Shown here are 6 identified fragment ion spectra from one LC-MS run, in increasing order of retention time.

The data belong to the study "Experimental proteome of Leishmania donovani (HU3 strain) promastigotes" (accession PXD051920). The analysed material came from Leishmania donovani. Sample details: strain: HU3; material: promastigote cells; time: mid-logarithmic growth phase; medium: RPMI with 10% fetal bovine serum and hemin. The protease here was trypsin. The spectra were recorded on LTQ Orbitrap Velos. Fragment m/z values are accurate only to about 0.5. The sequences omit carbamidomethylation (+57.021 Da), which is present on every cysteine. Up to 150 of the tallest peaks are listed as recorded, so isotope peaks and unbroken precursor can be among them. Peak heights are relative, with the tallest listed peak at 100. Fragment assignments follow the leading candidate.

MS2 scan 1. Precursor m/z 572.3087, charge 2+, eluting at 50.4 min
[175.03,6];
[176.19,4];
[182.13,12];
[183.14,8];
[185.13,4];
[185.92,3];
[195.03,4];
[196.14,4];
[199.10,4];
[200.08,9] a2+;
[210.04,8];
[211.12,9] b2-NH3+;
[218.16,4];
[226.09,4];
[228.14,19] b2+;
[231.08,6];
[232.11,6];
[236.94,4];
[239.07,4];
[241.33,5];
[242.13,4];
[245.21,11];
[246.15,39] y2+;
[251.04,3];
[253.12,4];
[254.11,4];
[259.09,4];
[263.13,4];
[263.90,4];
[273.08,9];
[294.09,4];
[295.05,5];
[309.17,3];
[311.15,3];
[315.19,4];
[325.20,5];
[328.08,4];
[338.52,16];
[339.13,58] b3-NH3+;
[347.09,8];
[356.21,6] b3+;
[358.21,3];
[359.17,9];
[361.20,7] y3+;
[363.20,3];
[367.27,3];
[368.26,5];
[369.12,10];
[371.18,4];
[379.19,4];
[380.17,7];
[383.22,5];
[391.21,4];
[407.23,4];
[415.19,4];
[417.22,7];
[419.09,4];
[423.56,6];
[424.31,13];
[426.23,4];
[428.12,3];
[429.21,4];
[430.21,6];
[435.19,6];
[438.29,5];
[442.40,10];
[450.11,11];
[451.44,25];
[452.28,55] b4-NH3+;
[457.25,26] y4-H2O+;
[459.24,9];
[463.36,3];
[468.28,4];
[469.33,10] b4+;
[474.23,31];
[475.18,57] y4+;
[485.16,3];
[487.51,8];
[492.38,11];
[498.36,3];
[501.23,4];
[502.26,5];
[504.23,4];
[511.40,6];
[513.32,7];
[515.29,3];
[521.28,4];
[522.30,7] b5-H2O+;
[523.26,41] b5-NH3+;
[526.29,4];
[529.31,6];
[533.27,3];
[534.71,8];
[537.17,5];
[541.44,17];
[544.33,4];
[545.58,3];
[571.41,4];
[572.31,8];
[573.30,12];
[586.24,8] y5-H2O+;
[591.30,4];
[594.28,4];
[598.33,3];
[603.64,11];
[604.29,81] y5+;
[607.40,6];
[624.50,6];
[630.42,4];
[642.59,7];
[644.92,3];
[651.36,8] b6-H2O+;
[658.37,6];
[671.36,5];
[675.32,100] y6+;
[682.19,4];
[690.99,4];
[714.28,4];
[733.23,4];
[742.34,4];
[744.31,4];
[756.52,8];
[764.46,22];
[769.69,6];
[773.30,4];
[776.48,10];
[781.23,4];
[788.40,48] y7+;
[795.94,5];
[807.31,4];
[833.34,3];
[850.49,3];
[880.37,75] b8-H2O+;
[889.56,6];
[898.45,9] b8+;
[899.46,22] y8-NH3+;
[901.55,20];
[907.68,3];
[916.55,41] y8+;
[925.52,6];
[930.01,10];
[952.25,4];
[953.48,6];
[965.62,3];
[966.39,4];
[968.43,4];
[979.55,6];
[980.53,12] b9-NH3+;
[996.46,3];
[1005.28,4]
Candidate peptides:
1) QVQLAENDVK - firm, 99%
Share of listed intensity explained: 49%; Taxon: Leishmania donovani

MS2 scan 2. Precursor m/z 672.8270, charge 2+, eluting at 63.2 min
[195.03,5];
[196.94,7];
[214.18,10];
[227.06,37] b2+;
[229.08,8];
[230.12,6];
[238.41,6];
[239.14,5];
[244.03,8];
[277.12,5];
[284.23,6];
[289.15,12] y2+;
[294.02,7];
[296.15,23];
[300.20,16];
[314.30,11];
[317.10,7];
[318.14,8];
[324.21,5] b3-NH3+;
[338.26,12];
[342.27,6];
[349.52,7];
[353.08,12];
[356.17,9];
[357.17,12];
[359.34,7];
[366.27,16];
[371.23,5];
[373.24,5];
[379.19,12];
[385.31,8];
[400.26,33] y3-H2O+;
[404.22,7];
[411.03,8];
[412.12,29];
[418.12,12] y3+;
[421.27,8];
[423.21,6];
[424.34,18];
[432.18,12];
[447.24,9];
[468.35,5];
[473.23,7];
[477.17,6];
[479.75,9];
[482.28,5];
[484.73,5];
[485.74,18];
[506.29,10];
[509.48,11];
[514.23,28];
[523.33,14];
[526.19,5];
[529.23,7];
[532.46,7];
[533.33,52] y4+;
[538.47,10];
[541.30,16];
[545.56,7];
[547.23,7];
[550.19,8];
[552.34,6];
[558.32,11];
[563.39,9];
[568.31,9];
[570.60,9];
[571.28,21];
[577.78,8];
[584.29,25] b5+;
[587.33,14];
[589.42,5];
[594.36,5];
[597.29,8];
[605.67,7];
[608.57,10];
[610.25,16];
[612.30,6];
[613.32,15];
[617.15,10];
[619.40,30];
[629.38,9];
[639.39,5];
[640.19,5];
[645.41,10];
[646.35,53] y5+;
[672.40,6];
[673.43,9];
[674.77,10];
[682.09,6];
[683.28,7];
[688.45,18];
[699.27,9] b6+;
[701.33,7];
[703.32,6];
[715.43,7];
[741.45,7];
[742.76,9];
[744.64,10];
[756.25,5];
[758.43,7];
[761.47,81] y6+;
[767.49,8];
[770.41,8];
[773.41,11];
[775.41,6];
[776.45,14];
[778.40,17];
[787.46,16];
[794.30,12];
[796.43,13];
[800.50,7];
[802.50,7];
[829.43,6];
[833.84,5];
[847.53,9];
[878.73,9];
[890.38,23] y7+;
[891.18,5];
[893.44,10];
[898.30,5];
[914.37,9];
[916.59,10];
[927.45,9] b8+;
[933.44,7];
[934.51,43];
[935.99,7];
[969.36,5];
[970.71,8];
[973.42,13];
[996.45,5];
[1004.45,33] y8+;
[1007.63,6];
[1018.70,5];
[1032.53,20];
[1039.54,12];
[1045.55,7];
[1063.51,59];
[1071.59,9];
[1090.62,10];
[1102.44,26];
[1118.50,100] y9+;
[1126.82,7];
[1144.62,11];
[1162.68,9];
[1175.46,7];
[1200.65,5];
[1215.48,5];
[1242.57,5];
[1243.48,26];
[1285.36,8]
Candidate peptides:
1) ILNNEDLDENR - firm, 99%
Share of listed intensity explained: 26%

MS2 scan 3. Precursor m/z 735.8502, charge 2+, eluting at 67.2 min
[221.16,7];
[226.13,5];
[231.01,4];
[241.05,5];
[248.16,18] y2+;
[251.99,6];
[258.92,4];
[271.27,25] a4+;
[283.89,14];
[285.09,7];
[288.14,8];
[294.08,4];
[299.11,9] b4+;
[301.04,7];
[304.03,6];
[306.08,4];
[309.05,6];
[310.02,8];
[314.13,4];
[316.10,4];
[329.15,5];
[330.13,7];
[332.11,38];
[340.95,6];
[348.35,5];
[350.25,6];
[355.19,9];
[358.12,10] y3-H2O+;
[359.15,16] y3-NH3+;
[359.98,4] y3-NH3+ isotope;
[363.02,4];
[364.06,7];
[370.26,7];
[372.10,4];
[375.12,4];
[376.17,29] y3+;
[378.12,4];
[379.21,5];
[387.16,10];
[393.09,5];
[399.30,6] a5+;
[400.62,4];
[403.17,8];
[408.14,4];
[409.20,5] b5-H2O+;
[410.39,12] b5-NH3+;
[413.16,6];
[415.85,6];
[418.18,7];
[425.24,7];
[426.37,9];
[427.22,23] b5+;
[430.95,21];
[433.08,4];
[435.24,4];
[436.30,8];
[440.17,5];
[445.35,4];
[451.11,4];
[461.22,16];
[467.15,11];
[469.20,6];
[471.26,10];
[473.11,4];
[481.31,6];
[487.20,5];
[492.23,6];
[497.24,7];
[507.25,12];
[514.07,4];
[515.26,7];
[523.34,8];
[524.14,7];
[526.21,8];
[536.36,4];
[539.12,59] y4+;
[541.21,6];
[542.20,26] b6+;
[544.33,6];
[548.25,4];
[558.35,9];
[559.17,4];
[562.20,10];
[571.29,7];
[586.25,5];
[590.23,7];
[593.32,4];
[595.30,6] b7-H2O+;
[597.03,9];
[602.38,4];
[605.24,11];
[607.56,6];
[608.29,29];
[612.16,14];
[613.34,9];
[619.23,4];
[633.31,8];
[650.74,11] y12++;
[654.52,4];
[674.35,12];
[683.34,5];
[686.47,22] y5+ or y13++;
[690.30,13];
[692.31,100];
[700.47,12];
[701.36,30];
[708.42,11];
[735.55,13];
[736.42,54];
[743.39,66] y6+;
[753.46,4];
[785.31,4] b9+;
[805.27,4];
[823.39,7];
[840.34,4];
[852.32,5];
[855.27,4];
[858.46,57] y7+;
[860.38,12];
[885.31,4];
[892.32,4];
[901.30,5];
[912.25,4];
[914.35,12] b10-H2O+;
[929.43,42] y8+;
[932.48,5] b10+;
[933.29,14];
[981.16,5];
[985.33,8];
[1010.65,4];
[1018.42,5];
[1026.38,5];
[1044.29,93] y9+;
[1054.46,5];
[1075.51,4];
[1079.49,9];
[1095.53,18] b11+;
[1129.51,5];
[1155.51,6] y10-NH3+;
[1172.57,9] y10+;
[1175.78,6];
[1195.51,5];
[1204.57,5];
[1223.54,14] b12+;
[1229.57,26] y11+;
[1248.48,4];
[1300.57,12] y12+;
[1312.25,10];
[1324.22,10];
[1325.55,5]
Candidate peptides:
1) VAAGQDADGFYQTK - firm, 99%
Share of listed intensity explained: 38%; Taxon: Leishmania donovani

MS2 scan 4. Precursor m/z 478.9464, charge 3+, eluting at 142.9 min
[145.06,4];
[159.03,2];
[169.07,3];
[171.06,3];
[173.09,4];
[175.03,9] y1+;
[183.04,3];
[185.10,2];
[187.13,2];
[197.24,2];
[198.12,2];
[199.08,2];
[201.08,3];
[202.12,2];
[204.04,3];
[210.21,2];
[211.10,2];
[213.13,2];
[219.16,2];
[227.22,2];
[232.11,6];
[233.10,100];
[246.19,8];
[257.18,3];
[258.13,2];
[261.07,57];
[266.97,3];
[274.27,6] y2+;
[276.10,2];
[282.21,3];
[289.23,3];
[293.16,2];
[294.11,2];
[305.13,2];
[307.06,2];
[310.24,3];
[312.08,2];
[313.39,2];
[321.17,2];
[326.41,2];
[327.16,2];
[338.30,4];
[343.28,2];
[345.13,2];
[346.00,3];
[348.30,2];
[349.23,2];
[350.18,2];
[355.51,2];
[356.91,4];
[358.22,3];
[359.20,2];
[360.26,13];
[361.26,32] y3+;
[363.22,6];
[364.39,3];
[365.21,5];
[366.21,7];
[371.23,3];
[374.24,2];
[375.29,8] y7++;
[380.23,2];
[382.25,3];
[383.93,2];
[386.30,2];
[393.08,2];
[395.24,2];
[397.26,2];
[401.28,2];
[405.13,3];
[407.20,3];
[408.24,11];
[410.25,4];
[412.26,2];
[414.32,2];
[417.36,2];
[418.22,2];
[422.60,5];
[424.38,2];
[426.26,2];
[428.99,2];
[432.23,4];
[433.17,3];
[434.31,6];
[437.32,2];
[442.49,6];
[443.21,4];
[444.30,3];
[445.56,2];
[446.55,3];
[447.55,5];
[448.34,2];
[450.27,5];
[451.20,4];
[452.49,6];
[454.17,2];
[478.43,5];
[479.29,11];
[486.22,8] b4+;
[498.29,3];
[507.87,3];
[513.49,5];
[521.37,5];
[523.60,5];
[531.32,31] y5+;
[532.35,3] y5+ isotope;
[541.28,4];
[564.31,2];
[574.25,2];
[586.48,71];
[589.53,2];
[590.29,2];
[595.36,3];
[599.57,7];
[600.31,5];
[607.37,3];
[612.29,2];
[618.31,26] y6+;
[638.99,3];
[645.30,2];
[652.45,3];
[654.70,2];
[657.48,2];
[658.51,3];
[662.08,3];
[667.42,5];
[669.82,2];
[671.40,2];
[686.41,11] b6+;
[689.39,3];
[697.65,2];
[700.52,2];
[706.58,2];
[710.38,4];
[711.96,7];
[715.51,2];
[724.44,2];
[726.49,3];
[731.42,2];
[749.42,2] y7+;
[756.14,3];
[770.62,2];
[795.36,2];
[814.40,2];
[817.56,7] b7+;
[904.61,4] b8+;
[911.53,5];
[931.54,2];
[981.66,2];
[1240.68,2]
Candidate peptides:
1) KPLFLSMSGLSVR - firm, 99%
Share of listed intensity explained: 19%

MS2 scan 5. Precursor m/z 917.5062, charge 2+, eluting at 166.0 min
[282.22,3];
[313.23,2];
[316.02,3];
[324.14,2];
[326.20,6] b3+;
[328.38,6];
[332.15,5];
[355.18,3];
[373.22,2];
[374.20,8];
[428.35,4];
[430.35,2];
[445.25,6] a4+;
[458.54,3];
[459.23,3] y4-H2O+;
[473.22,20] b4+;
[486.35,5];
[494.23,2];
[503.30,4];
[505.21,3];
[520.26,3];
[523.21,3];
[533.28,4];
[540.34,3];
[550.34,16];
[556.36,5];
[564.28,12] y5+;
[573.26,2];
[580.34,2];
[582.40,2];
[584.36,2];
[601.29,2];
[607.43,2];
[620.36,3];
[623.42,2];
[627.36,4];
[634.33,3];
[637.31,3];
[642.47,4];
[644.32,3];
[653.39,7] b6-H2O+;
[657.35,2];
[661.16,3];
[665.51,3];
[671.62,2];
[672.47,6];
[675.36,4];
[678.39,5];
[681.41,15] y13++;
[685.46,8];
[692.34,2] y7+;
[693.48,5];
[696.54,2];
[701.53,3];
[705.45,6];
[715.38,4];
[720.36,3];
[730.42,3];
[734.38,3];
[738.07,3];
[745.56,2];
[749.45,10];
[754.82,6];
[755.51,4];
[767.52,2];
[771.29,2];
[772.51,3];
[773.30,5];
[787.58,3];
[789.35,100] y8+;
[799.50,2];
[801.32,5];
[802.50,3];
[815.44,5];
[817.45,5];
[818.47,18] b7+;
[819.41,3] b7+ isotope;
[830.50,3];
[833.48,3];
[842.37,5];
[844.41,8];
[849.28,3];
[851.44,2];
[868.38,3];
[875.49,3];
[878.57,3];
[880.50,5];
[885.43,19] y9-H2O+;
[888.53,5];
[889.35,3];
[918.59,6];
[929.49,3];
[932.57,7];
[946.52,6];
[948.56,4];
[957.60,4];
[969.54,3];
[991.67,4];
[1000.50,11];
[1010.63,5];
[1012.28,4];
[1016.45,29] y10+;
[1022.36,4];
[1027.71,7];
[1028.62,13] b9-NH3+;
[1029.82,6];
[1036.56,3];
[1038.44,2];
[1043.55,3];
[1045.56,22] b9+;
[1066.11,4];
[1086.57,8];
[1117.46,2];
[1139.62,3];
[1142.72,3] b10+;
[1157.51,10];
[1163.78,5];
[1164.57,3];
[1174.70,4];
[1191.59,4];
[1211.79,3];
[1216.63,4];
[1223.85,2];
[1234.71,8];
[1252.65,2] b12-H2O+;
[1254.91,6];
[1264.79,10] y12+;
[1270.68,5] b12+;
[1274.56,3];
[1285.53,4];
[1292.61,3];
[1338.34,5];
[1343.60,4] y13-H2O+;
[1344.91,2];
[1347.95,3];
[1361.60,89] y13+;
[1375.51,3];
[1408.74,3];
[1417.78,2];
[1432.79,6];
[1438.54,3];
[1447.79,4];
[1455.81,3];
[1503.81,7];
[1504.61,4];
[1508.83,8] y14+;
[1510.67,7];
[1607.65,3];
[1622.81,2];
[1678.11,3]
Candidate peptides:
1) IIVFPTFLNPGASSNTR - good, 90%
Share of listed intensity explained: 43%

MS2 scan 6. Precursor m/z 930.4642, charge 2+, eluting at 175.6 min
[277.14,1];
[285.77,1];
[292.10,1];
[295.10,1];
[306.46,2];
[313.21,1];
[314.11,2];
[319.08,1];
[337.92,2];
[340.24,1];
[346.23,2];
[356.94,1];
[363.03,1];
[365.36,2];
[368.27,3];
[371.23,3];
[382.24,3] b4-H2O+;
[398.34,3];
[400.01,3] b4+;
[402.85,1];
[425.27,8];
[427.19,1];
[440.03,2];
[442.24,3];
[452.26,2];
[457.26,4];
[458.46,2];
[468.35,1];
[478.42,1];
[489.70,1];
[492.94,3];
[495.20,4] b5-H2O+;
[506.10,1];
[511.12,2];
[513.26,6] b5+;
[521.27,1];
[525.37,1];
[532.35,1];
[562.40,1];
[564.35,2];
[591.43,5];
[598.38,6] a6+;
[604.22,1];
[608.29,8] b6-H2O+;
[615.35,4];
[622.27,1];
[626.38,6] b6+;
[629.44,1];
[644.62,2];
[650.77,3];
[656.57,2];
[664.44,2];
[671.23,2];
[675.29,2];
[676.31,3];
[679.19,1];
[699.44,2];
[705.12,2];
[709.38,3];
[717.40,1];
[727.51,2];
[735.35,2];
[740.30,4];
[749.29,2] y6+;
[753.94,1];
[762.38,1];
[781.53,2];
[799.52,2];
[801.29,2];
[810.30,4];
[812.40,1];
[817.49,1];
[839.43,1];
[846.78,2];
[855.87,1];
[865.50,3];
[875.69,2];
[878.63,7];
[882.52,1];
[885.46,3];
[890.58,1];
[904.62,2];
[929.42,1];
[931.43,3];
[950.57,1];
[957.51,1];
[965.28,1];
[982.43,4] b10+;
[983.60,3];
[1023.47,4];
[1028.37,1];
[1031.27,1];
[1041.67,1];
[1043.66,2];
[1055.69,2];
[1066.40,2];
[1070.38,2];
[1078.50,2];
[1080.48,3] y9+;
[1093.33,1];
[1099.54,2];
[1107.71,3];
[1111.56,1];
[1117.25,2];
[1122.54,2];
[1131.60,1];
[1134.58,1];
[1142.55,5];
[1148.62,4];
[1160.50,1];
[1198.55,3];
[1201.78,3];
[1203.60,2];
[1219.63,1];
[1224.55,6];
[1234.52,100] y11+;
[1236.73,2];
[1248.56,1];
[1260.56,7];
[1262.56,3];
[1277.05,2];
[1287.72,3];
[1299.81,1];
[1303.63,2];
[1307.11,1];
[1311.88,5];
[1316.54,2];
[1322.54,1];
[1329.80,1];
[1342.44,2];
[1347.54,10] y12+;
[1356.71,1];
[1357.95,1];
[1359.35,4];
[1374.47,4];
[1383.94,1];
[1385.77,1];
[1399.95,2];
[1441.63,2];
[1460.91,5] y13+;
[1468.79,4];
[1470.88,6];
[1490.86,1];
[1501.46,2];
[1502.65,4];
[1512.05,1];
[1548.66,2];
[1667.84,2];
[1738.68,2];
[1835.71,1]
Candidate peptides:
1) SPSQLIPGMAEAMQLMR - firm, 99%
Share of listed intensity explained: 36%